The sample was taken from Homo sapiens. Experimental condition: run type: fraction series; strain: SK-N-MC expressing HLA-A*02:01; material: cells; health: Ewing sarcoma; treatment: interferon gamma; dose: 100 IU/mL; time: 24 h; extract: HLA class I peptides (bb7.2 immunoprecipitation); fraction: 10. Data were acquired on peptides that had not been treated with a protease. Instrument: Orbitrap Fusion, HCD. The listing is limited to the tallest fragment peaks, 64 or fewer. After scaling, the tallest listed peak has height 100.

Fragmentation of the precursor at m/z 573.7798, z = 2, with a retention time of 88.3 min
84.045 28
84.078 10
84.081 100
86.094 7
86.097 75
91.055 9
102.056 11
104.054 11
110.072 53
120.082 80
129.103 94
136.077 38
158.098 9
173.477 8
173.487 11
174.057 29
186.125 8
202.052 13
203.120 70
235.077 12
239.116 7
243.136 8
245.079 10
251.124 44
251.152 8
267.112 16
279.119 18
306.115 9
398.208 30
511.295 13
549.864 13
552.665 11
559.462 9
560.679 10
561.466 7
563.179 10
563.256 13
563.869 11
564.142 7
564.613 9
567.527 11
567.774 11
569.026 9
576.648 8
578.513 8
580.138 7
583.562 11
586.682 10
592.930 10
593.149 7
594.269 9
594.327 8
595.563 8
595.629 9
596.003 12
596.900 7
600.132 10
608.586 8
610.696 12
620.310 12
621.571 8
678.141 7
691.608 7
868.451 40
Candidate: FMEEVLEHL [moderate]
Observed mass: 1145.545 Da
Annotated peaks: 120.08 [F immonium], 86.10 [L/I immonium], 110.07 [H immonium], 251.12 [a2], 868.45 [y7], 398.21 [y3], 84.05 [E-H2O immonium], 279.12 [b2], 511.30 [y4], 104.05 [M immonium], 102.06 [E immonium], 251.15 [y2-H2O]